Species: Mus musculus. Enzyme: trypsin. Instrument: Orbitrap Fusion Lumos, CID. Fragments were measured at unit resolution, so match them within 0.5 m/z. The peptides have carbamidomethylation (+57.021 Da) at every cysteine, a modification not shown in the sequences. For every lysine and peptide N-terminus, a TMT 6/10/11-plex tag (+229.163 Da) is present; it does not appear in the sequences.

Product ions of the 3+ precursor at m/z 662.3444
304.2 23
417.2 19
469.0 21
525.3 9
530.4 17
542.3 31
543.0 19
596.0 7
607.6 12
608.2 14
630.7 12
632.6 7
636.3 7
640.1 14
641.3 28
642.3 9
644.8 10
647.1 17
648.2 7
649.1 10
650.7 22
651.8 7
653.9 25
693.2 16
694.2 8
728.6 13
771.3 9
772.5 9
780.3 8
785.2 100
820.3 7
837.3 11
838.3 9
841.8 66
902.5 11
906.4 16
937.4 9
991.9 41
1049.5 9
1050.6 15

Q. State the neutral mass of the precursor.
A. (m/z − 1.00728) × 3 = 1984.011 Da.

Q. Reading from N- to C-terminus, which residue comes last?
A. Arginine (R).

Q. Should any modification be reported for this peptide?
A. Yes. Mods: oxidation on M8.

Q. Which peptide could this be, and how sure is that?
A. MNAFSGVM[+15.9949]MLQLLER (0.98)

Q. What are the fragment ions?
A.
- 785.2: b12(2+)
- 841.8: b13(2+)
- 542.3: b8(2+)
- 304.2: y2
- 469.0: b7(2+)
- 417.2: y3
- 647.1: y11(2+)
- 530.4: y4
- 906.4: b14(2+)
- 693.2: b4
- 608.2: b9(2+)
- 728.6: b11(2+)
- 902.5: y7
- 837.3: b6
- 525.3: y8(2+)
- 1049.5: y8
- 694.2: b4 isotope
- 780.3: b5
- 820.3: b6-NH3

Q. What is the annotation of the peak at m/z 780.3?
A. It is b5 at m/z 780.3: the first 5 residues (MNAFS), charge 1+.

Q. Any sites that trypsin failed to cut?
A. Zero.